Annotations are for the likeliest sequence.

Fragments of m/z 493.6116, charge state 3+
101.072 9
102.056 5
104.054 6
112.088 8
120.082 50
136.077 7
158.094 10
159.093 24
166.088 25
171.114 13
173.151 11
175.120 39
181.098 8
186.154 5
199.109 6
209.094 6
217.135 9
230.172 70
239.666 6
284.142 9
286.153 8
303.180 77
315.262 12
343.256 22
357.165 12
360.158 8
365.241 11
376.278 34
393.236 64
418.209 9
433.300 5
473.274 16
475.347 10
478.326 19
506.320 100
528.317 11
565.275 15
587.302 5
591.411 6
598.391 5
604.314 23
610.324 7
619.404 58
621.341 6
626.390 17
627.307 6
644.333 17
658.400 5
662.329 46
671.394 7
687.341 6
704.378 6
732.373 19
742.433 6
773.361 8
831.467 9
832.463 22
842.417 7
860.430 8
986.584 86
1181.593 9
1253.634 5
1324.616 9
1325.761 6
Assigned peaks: imm Q 101.072; imm R-NH3 112.088; imm F 120.082; imm Y 136.077; y1-NH3 158.094; PT-CO internal 171.114; y1 175.120; PT-H2O internal 181.098; PT internal 199.109; whole tag 230.172; y2-NH3 286.153; y2 303.180; PFD internal 360.158; a1 365.241; b1 393.236; y3 418.209; a2 478.326; b2 506.320; y4 565.275; a3 591.411; b3 619.404; y5 662.329; y7-H2O 842.417; y7 860.430
Leading candidate: [TMT6plex]-YIIPTPFDQR - 0.99
Elemental formula: C67[13C]4H108N15[15N]O18
Calculated mass: 1477.8132 Da
Mass error: -0.2 ppm
Share of listed intensity explained: 56%
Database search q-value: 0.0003
Protein: Malic enzyme (NADP) (maeB, Q0KCX7)
Organism: Cupriavidus necator
Cleavage: one end was not made by the enzyme
Stretches of unproven order: P4-T5

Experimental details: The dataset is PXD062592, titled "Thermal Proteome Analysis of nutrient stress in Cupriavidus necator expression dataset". The biological source of the sample is Cupriavidus necator H16. Experimental condition: strain: H16; material: cells. Proteolytic enzyme: trypsin. Acquisition was done on Q Exactive. The software merged each recognised isotope cluster into one peak at charge 1.